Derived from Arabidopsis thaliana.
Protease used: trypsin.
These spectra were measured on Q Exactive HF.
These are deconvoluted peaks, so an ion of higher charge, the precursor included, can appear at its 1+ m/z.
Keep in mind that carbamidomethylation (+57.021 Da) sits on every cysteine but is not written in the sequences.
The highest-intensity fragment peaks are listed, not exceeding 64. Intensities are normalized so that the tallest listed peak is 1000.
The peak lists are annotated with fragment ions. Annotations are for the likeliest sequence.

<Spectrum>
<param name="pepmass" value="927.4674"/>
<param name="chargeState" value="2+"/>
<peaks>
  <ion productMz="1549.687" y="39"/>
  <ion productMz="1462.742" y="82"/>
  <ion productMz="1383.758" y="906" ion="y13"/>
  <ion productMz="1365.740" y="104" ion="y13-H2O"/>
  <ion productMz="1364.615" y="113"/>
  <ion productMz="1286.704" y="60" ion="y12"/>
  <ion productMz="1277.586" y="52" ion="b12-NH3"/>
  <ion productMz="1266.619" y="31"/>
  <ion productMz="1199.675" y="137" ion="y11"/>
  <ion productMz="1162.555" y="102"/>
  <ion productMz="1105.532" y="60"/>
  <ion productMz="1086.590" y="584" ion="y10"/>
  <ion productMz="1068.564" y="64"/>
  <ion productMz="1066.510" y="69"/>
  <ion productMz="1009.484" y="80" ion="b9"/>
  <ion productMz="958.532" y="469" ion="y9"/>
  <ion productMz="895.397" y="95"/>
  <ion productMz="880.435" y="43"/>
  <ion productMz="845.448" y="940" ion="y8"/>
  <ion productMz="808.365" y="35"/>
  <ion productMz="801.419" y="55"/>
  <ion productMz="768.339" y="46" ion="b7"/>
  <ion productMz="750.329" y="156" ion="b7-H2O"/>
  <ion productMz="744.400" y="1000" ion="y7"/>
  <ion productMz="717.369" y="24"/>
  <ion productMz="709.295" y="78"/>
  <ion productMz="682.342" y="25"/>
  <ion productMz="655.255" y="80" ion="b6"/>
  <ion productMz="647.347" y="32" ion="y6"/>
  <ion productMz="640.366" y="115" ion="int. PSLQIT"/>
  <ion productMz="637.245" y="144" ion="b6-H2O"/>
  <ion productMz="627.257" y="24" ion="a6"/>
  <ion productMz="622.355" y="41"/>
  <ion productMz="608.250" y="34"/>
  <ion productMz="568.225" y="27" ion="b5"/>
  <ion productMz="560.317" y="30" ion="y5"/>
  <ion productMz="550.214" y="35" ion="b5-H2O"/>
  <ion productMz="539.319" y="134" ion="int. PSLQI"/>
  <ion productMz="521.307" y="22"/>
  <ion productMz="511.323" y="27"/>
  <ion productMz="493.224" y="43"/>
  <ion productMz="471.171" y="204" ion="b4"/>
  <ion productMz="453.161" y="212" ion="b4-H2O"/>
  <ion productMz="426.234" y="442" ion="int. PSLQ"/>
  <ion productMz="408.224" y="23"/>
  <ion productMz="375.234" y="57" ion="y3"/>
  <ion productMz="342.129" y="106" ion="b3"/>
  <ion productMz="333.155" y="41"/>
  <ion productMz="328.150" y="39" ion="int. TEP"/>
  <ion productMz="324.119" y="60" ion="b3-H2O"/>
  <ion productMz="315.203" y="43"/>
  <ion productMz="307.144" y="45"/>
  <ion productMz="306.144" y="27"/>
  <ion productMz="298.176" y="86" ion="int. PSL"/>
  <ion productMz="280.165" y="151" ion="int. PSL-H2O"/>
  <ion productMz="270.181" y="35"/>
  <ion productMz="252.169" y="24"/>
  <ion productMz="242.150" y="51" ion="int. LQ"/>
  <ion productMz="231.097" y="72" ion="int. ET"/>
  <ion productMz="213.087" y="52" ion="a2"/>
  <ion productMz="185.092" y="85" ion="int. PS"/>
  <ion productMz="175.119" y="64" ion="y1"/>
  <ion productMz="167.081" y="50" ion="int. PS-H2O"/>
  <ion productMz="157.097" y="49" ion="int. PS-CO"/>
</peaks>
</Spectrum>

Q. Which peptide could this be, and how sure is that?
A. [Gln->pyro-Glu]-QETEPSLQITPSGQSLR (near certain)

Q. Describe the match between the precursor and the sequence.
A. The expected m/z is 927.4656, making the error +1.9 ppm.

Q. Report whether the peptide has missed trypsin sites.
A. Zero missed sites.

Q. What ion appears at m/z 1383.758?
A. m/z 1383.758 is identified as y13, representing the last 13 residues (PSLQITPSGQSLR), charge 1+.